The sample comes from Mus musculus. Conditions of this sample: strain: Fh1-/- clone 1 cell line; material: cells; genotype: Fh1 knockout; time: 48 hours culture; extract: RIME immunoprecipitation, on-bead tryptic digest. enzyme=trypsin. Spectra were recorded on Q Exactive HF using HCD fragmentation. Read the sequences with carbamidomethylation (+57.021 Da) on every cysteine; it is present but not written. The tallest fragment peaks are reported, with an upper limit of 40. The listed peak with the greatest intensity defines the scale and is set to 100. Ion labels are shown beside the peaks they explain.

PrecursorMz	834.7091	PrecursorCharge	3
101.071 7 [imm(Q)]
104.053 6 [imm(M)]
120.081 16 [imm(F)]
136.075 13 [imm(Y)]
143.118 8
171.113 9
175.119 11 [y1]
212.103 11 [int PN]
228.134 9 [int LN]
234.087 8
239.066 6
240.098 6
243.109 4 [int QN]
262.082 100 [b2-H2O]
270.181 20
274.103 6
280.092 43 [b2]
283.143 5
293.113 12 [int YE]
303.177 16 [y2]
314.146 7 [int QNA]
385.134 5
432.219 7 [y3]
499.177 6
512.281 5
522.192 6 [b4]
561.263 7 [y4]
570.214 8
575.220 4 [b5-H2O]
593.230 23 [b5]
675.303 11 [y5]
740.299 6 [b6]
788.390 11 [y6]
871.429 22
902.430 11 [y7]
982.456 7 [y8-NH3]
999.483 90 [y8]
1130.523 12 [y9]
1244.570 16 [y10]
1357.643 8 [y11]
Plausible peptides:
- EQQNAFYEILNMPNLNEEQR and a sodium ion in place of a proton (+21.982 Da), position not fixed by the fragments (highly likely)